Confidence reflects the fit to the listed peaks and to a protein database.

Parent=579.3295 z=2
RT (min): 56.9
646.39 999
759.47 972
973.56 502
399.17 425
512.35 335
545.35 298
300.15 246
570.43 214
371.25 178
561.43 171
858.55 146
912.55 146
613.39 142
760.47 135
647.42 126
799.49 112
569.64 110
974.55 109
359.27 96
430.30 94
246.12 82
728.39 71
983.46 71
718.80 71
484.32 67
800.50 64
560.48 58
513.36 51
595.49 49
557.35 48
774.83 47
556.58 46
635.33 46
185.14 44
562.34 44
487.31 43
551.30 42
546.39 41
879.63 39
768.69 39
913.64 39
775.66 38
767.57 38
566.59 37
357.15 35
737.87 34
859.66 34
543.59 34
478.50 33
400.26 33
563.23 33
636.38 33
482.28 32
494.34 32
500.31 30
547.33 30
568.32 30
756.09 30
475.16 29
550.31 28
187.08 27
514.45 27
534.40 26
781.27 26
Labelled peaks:
  246.12 y2 +AR
  359.27 y3 +I
  430.30 y4 +A
  545.35 y5 +D
  646.39 y6 +T
  759.47 y7 +I
  858.55 y8 +V
  973.56 y9 +D
  487.31 y9++
  185.14 b2 +AI
  300.15 b3 +D
  399.17 b4 +V
  512.35 b5 +I
  613.39 b6 +T
  728.39 b7 +D
  799.49 b8 +A
  912.55 b9 +I
  494.34 b5-H2O
  371.25 a4
  484.32 a5
  570.43 precursor-H2O++
  400.26 b4 isotope
  513.36 b5 isotope
  546.39 y5 isotope
  647.42 y6 isotope
  760.47 y7 isotope
  800.50 b8 isotope
  859.66 y8 isotope
  913.64 b9 isotope
  974.55 y9 isotope
Peptide call: AIDVITDAIAR 99%
Modifications: none; Calculated mass: 1156.6452 Da; Precursor error: -0.6 ppm; Explained intensity: 80%; Neutral mass: 1156.644 Da

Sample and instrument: Digestion of the proteins employed trypsin. Instrument: LTQ Orbitrap Velos (fragmentation by CID). Fragment m/z values are accurate only to about 0.5.